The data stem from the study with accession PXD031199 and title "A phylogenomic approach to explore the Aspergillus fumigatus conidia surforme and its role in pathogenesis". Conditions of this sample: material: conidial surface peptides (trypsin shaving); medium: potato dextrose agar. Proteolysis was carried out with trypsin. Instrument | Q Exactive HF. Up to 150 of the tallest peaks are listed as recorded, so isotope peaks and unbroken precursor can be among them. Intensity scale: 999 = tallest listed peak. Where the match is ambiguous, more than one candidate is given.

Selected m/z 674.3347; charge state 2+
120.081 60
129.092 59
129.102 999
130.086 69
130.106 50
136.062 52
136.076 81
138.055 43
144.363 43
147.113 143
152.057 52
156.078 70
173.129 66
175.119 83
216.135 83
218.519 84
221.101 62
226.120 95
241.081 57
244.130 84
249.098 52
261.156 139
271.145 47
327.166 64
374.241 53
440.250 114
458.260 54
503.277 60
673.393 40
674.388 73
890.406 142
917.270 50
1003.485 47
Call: ESKIEEEELNK, probability 99%
Modified residues: none
Formula: C56H94N14O24
Precursor error: -1.3 ppm
Cleavages seen: 6 of 10
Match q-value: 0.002
Stretches of unproven order: E1-K3
Labelled peaks: 129.102: y1-H2O, 130.086: y1-NH3, 130.106: y1-H2O M+1, 147.113: y1, 244.130: y2-NH3, 261.156: y2, 327.166: b3-H2O, 374.241: y3, 440.250: b4-H2O, 458.260: b4, 503.277: y4, 890.406: y7, 1003.485: y8